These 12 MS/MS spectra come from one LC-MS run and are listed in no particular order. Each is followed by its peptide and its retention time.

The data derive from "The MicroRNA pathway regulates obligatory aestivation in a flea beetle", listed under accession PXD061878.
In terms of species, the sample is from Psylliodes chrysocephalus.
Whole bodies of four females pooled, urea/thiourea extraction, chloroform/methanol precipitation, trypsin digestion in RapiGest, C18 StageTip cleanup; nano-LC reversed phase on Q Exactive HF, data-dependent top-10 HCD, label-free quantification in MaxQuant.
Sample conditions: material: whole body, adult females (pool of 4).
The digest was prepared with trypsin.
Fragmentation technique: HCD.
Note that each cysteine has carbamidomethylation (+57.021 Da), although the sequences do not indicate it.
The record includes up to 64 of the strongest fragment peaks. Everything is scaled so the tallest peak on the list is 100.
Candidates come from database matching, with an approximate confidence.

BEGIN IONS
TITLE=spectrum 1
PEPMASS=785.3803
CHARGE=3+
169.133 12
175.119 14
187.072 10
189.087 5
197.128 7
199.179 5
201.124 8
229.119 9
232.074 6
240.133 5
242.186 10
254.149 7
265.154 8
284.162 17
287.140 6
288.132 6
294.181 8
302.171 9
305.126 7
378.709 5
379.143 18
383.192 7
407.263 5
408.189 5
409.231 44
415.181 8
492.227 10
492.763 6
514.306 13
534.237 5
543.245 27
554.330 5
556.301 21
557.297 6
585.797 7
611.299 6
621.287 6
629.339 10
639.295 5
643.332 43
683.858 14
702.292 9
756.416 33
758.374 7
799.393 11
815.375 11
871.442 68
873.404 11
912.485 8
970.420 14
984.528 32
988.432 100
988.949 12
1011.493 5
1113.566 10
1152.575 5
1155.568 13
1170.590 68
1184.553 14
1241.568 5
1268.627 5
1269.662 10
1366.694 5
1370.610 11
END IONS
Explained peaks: {"169.133": "internal PV-CO", "175.119": "y1", "187.072": "internal GE", "197.128": "internal PV", "201.124": "internal LS", "229.119": "internal ID", "242.186": "internal IK", "254.149": "internal PVG", "287.140": "b2", "378.709": "y6++", "383.192": "internal PVGE", "409.231": "y3", "415.181": "internal GEID", "492.763": "y8++", "514.306": "b4", "534.237": "b9-H2O++", "543.245": "b9++", "556.301": "y4", "557.297": "y9++", "585.797": "y10++", "611.299": "internal PVGEID", "621.287": "b11++", "629.339": "b5", "643.332": "y5", "683.858": "y12++", "756.416": "y6", "758.374": "b6", "871.442": "y7", "873.404": "b7", "970.420": "b8-H2O", "984.528": "y8", "988.432": "b8", "1113.566": "y9", "1152.575": "y10-H2O", "1170.590": "y10", "1184.553": "b10", "1241.568": "b11", "1269.662": "y11", "1366.694": "y12", "1370.610": "b12"}
Putative IDs:
* [Acetyl]-MIKVDEDDPVGEIDLSFPHR	99%
RT (min): 72.9

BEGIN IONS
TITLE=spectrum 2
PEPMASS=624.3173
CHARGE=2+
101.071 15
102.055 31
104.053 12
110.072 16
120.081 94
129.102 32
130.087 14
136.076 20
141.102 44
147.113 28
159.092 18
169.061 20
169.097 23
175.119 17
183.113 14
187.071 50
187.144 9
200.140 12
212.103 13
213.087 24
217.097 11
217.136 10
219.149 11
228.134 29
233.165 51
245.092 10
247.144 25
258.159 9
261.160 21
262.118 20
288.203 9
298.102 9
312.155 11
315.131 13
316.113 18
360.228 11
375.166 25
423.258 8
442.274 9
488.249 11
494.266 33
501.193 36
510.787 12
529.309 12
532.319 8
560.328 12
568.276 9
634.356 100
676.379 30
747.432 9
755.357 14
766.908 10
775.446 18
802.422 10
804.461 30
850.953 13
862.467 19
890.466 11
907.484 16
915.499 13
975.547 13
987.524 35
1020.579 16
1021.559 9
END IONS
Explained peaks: {"101.071": "immonium Q", "102.055": "a1", "129.102": "y1-H2O", "130.087": "y1-NH3", "136.076": "immonium Y", "147.113": "y1", "169.061": "b2-H2O", "187.071": "b2", "298.102": "b3-H2O", "315.131": "internal GEQ", "316.113": "b3", "375.166": "internal PNY", "423.258": "y3", "488.249": "internal IPNY", "501.193": "b5", "634.356": "y5", "747.432": "y6", "804.461": "y7", "915.499": "y8-NH3"}
Putative IDs:
* [Acetyl]-SGEQGIPNYLK	99%
RT (min): 49.6

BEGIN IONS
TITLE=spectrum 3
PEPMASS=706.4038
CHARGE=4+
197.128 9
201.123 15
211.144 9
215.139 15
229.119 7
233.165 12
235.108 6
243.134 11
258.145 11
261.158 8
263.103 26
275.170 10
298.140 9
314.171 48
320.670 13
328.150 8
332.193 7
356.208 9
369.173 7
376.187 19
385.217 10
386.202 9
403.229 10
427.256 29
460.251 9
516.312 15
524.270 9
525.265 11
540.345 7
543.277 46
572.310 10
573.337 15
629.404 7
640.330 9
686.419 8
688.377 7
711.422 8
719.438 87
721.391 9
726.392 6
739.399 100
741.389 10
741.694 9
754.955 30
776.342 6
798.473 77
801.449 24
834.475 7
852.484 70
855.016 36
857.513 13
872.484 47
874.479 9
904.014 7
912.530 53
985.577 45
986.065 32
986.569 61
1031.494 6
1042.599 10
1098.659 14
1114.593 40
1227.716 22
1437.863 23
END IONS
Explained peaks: {"197.128": "internal PV", "201.123": "internal LS", "211.144": "internal PL", "215.139": "internal LE-CO", "229.119": "internal DL", "233.165": "internal LF-CO", "235.108": "internal FD-CO", "243.134": "internal LE", "258.145": "y2-NH3", "261.158": "internal LF", "263.103": "internal FD", "275.170": "y2", "320.670": "b6++", "328.150": "internal PTE", "376.187": "internal LFD", "385.217": "y3-H2O", "386.202": "y3-NH3", "403.229": "y3", "516.312": "y4", "524.270": "internal PTEPV", "525.265": "b5-H2O", "543.277": "b5", "572.310": "internal PVLFD", "629.404": "y5", "640.330": "b6", "719.438": "y12++", "721.391": "b7-H2O", "739.399": "b7", "754.955": "y13++", "798.473": "y14++", "834.475": "b8-H2O", "852.484": "b8", "855.016": "y15++", "857.513": "y7", "904.014": "y16-NH3++", "912.530": "y16++", "986.065": "y17++", "986.569": "y17++ 13C", "1042.599": "y18++", "1114.593": "b10", "1227.716": "y10", "1437.863": "y12"}
Putative IDs:
* KSPTEPVLFDLSAPLLEKDLLLQQK	99%
Probably co-isolated: AIEILADIIQNAK, charge 2, m/z 706.41; its peaks: b3 314.171, y3 332.193, b4 427.256, y4 460.251, y5 573.337, y6 686.419, y7 801.449, y8 872.484, y10 1098.659
RT (min): 74.1

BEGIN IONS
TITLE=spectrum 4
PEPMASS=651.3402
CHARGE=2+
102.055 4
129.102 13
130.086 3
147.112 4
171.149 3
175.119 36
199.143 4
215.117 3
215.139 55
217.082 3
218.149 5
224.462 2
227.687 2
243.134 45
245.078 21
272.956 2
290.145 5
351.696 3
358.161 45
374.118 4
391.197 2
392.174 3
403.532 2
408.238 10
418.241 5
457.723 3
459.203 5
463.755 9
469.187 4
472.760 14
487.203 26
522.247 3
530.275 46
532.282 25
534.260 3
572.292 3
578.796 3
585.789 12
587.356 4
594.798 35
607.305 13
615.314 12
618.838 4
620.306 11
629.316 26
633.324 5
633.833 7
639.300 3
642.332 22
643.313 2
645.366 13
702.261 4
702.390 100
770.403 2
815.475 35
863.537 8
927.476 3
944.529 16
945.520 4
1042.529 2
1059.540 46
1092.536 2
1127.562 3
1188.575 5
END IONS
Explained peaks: {"102.055": "immonium E", "175.119": "y1", "215.139": "a2", "217.082": "internal ED-CO", "243.134": "b2", "245.078": "internal ED", "290.145": "y2", "351.696": "y6++", "358.161": "b3", "374.118": "internal EDE", "408.238": "y7++", "418.241": "y3", "463.755": "y8-H2O++", "469.187": "b4-H2O", "472.760": "y8++", "487.203": "b4", "530.275": "y9++", "532.282": "y4", "585.789": "y10-H2O++", "594.798": "y10++", "639.300": "b6-H2O", "642.332": "p-H2O++", "645.366": "y5", "702.390": "y6", "770.403": "b7", "815.475": "y7", "927.476": "y8-NH3", "944.529": "y8", "1042.529": "y9-NH3", "1059.540": "y9", "1127.562": "b10", "1188.575": "y10"}
Putative IDs:
* LEDELGINKDR	99%
RT (min): 21.4

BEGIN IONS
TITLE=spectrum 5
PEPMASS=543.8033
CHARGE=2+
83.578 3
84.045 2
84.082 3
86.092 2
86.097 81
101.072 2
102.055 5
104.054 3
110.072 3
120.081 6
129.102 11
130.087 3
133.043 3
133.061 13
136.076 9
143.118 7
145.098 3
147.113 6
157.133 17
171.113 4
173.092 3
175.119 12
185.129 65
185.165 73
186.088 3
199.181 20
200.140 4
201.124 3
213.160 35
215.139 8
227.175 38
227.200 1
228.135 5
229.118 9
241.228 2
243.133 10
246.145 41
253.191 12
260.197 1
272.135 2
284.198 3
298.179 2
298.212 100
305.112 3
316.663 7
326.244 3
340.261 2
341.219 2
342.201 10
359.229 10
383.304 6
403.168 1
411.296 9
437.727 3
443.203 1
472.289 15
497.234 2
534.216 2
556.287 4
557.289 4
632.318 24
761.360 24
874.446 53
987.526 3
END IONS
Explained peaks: {"84.045": "immonium E-H2O", "86.097": "immonium L/I", "102.055": "immonium E", "133.043": "immonium C(cam)", "175.119": "y1", "185.165": "a2", "199.181": "internal IL-CO", "201.124": "internal SI", "213.160": "b2", "215.139": "internal LE-CO", "227.175": "internal IL", "228.135": "y4-NH3++", "243.133": "internal LE", "298.179": "internal PSI", "316.663": "y5++", "326.244": "b3", "403.168": "internal LEC", "437.727": "y7++", "472.289": "y4", "632.318": "y5", "761.360": "y6", "874.446": "y7", "987.526": "y8"}
Putative IDs:
* VILECPSIR	99%
RT (min): 33.4

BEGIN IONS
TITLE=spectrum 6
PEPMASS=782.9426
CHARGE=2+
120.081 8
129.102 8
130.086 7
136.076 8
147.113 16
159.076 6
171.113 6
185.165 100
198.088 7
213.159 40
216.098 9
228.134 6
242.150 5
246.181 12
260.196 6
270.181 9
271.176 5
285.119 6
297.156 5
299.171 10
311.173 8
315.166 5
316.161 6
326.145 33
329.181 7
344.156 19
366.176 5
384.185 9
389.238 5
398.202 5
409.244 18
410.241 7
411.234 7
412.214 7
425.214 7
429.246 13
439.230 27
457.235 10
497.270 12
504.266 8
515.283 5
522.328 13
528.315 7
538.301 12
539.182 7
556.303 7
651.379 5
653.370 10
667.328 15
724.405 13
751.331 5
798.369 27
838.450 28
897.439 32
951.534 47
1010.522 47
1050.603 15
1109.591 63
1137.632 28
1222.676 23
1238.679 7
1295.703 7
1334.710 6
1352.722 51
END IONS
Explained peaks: {"129.102": "y1-H2O", "130.086": "y1-NH3", "136.076": "immonium Y", "147.113": "y1", "171.113": "internal LG", "185.165": "a2", "213.159": "b2", "228.134": "internal LN", "246.181": "y2", "270.181": "b3", "299.171": "internal LNA", "329.181": "internal LGGT", "409.244": "y3", "410.241": "b5-H2O", "497.270": "b6-H2O", "515.283": "b6", "522.328": "y4", "653.370": "y5", "724.405": "y6", "838.450": "y7", "951.534": "y8", "1050.603": "y9", "1137.632": "y10", "1238.679": "y11", "1295.703": "y12", "1334.710": "y13-H2O", "1352.722": "y13"}
Putative IDs:
* VLGGTSVLNAMLYVK	99%
Probably co-isolated: GTGGAIVLVMYDEIK, charge 2, m/z 783.42; its peaks: b2 159.076, b3 216.098, y2 260.196, b5 344.156, y3 389.238, y4 504.266, y5 667.328, y6 798.369, y7 897.439, y8 1010.522, y9 1109.591, y10 1222.676
RT (min): 68.0

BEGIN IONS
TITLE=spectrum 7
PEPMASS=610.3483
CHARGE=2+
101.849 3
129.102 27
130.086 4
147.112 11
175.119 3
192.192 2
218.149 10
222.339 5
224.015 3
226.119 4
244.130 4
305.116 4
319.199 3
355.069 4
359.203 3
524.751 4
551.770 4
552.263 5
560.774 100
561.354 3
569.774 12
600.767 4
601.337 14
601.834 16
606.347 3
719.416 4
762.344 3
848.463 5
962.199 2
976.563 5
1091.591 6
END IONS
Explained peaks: {"129.102": "y1-H2O", "130.086": "y1-NH3", "147.112": "y1", "218.149": "y2", "226.119": "b2-H2O", "244.130": "b2", "319.199": "y3", "601.337": "p-H2O++", "601.834": "p-NH3++", "606.347": "y6", "719.416": "y7", "848.463": "y8", "976.563": "y9", "1091.591": "y10"}
Putative IDs:
* KDKEISSLTAK	99%
RT (min): 15.2

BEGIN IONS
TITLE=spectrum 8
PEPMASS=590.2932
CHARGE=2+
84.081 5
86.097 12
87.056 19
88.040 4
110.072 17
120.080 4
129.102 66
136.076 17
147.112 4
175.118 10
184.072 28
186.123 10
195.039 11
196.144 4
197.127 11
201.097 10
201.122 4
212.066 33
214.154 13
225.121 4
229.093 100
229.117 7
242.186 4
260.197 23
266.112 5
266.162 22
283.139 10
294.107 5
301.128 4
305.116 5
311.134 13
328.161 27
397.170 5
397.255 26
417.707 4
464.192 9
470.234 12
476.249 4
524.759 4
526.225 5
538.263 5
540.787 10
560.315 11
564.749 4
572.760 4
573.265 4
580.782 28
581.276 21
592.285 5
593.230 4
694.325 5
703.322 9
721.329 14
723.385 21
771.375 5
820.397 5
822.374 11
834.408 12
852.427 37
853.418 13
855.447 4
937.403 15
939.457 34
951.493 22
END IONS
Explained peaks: {"84.081": "immonium K-NH3", "86.097": "immonium L/I", "87.056": "a1", "110.072": "immonium H", "136.076": "immonium Y", "201.097": "a2", "201.122": "internal VE-CO", "212.066": "b2-NH3", "229.093": "b2", "229.117": "internal VE", "242.186": "y2-H2O", "260.197": "y2", "266.162": "internal HK", "301.128": "internal YH", "311.134": "b3-NH3", "328.161": "b3", "397.255": "y3", "417.707": "y6-H2O++", "464.192": "internal YYH", "476.249": "y7++", "524.759": "y8-NH3++", "560.315": "y4", "592.285": "internal YYHK", "723.385": "y5", "834.408": "y6-H2O", "852.427": "y6", "951.493": "y7"}
Putative IDs:
* NNVEYYHKL	99%
RT (min): 19.6

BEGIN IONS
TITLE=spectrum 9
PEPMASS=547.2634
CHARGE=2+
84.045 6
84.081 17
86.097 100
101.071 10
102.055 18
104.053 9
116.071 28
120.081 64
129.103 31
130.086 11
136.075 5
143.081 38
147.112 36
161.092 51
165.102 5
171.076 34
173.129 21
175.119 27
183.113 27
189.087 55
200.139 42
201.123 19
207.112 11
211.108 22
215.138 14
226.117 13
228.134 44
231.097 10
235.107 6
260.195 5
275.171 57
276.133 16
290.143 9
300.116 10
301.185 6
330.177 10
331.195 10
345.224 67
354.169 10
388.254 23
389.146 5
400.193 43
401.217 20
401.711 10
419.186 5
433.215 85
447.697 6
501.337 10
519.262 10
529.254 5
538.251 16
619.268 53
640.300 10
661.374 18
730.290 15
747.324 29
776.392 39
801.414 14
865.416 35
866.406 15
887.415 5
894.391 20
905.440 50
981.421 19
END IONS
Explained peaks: {"84.045": "immonium E-H2O", "84.081": "immonium K-NH3", "86.097": "immonium L/I", "102.055": "immonium E", "129.103": "y1-H2O", "130.086": "y1-NH3", "147.112": "y1", "161.092": "a2", "171.076": "b2-H2O", "189.087": "b2", "200.139": "y2-H2O", "201.123": "y2-NH3", "275.171": "y3", "300.116": "b3-H2O", "388.254": "y4", "389.146": "internal DCL", "501.337": "y5", "538.251": "p-H2O++", "661.374": "y6", "776.392": "y7", "905.440": "y8"}
Putative IDs:
* STEDCLLGAK	99%
RT (min): 23.8

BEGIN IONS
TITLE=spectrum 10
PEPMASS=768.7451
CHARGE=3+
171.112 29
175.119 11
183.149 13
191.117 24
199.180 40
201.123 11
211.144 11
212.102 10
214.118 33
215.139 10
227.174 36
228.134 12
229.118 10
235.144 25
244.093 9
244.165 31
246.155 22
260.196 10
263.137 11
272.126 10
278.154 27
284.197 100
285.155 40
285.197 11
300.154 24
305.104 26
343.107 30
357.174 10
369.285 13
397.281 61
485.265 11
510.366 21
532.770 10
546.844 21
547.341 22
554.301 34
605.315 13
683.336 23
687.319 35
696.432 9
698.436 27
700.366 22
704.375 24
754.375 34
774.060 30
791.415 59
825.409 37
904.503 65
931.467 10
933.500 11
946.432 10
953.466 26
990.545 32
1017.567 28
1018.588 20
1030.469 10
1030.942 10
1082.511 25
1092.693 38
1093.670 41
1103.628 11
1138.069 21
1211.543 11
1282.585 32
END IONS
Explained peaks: {"171.112": "b2", "214.118": "internal GGV", "228.134": "internal IGG", "278.154": "y2", "284.197": "b3", "285.155": "internal GGVA", "300.154": "internal IGE", "357.174": "internal GEIG", "369.285": "a4", "397.281": "b4", "510.366": "b5", "554.301": "y4", "683.336": "y5", "696.432": "b7", "754.375": "y6", "825.409": "y7", "953.466": "y8", "1082.511": "y9", "1093.670": "b12", "1211.543": "y10", "1282.585": "y11"}
Putative IDs:
* GIILIGEIGGVAEEQAAEYLMK	99%
RT (min): 90.0

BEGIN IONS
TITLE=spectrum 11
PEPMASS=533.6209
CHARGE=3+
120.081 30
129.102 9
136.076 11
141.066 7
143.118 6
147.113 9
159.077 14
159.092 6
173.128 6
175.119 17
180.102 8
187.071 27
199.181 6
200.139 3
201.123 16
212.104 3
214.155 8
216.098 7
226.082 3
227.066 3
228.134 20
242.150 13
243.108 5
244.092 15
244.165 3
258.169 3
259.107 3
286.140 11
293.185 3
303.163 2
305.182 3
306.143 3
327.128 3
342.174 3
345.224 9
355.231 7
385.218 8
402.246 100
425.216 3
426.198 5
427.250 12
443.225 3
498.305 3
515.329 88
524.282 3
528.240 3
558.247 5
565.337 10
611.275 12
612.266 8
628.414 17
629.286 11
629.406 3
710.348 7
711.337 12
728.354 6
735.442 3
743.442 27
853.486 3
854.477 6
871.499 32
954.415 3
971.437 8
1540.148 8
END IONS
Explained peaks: {"159.077": "a2", "173.128": "internal TV-CO", "175.119": "y1", "187.071": "b2", "200.139": "internal VQ-CO", "201.123": "internal TV", "216.098": "internal NT", "228.134": "internal VQ", "243.108": "internal QN", "244.092": "internal QD", "258.169": "y5++", "286.140": "b3", "342.174": "internal VQN", "345.224": "y3", "385.218": "y4-NH3", "402.246": "y4", "427.250": "y8-H2O++", "443.225": "internal VQNT", "498.305": "y5-NH3", "515.329": "y5", "528.240": "b5", "611.275": "b6-H2O", "612.266": "b6-NH3", "628.414": "y6", "629.286": "b6", "710.348": "b7-H2O", "711.337": "b7-NH3", "728.354": "b7", "743.442": "y7", "853.486": "y8-H2O", "854.477": "y8-NH3", "871.499": "y8", "954.415": "b9-NH3", "971.437": "b9"}
Putative IDs:
* GEVQNTVQDILGGLR	99%
RT (min): 66.9

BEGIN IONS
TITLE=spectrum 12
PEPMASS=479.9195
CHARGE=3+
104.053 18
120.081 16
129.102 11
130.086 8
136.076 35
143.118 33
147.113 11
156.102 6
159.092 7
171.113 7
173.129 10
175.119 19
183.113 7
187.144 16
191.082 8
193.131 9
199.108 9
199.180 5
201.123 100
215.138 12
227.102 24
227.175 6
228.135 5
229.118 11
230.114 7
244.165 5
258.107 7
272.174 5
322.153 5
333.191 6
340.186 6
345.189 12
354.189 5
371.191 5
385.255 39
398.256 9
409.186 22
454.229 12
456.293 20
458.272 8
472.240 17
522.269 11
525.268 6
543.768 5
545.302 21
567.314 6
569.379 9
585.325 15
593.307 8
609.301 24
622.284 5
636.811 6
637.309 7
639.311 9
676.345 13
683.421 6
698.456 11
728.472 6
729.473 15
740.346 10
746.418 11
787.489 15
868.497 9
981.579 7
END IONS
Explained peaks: {"104.053": "immonium M", "175.119": "y1", "187.144": "a2", "215.138": "b2", "322.153": "y2", "345.189": "y3-CH4SO", "371.191": "internal QEL", "409.186": "y3", "454.229": "b4-H2O", "458.272": "y4-CH4SO", "472.240": "b4", "522.269": "y4", "545.302": "y5-CH4SO", "567.314": "b5-H2O", "585.325": "b5", "609.301": "y5", "676.345": "y6-CH4SO", "740.346": "y6"}
Putative IDs:
* LTQELLMSLSM[Oxidation]R	99%
RT (min): 61.4